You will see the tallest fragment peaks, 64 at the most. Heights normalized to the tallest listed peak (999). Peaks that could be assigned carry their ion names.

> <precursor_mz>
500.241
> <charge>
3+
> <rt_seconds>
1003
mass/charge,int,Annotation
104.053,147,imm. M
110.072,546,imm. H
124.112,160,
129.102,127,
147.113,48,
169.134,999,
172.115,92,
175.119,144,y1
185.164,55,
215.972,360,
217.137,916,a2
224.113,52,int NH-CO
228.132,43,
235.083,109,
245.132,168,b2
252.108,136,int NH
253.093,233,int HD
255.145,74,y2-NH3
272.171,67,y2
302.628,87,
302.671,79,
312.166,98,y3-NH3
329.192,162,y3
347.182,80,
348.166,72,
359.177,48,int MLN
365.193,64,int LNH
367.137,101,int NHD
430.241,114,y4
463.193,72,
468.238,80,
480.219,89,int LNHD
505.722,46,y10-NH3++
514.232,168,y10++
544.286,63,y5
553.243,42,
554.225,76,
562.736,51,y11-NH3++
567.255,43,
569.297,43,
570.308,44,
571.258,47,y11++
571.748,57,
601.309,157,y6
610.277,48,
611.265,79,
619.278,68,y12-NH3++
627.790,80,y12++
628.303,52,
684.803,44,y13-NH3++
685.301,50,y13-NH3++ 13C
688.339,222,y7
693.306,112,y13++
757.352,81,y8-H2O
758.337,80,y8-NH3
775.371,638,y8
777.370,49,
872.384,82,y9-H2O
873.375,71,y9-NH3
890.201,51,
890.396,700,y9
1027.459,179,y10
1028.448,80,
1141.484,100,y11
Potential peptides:
- IMLNHDSSGNTGPR - confident
PTMs: none; Explained intensity: 66%; Bond coverage: 13 of 13; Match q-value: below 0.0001; Protein: 40S ribosomal protein S3 (EmuJ_001167300, A0A068XTZ1); Taxon: Echinococcus multilocularis; Precursor neutral mass: 1497.701 Da

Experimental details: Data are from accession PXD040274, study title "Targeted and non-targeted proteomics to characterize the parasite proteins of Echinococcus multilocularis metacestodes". Derived from Echinococcus multilocularis. The sample: material: metacestode vesicle tissue; method: nanoLC C18, Q Exactive, data-dependent label-free. For digestion, trypsin was used. Fragmentation type: HCD.